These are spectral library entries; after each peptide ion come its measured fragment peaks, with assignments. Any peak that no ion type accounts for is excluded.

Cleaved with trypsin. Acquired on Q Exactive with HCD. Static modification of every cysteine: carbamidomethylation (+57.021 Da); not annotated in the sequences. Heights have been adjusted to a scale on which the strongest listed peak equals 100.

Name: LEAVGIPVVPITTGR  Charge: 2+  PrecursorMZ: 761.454
BEGIN PEAKS
  m/z 143.118, Int. 4 internal-AV-CO
  m/z 169.133, Int. 1 internal-PV-CO
  m/z 171.113, Int. 3 internal-AV
  m/z 175.119, Int. 3 y1
  m/z 197.128, Int. 2 internal-PV
  m/z 215.139, Int. 3 a2
  m/z 228.134, Int. 3 internal-AVG
  m/z 243.134, Int. 9 b2
  m/z 270.181, Int. 1 internal-VGI
  m/z 296.197, Int. 2 internal-PVV
  m/z 300.156, Int. 2 internal-EAV
  m/z 314.171, Int. 15 b3
  m/z 341.219, Int. 3 internal-AVGI
  m/z 357.176, Int. 2 internal-EAVG
  m/z 385.244, Int. 4 a4
  m/z 413.239, Int. 4 b4
  m/z 442.267, Int. 5 a5
  m/z 452.251, Int. 3 b5-H2O
  m/z 470.260, Int. 12 b5
  m/z 555.350, Int. 8 a6
  m/z 565.332, Int. 2 b6-H2O
  m/z 583.345, Int. 7 b6
  m/z 644.372, Int. 9 y6
  m/z 743.440, Int. 3 y7
  m/z 939.561, Int. 100 y9
  m/z 1052.651, Int. 3 y10
  m/z 1109.668, Int. 15 y11
END PEAKS
Estimated probability: 0.99

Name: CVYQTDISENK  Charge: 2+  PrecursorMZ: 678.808
BEGIN PEAKS
  m/z 101.071, Int. 5 immonium Q
  m/z 129.102, Int. 11 y1-H2O
  m/z 130.087, Int. 3 y1-NH3
  m/z 133.043, Int. 7 a1
  m/z 136.076, Int. 18 immonium Y
  m/z 147.113, Int. 6 y1
  m/z 199.071, Int. 3 internal-TD-H2O
  m/z 217.082, Int. 6 internal-TD
  m/z 232.111, Int. 100 a2
  m/z 244.129, Int. 4 y2-NH3
  m/z 260.106, Int. 48 b2
  m/z 261.155, Int. 10 y2
  m/z 292.129, Int. 21 internal-YQ
  m/z 423.170, Int. 9 b3
  m/z 477.230, Int. 18 y4
  m/z 590.316, Int. 8 y5
  m/z 669.807, Int. 4 precursor-H2O(2+)
  m/z 687.331, Int. 9 y6-H2O
  m/z 705.342, Int. 8 y6
  m/z 806.388, Int. 20 y7
  m/z 916.440, Int. 4 y8-H2O
  m/z 917.422, Int. 9 y8-NH3
  m/z 934.449, Int. 13 y8
  m/z 1097.509, Int. 47 y9
END PEAKS
Estimated probability: 0.99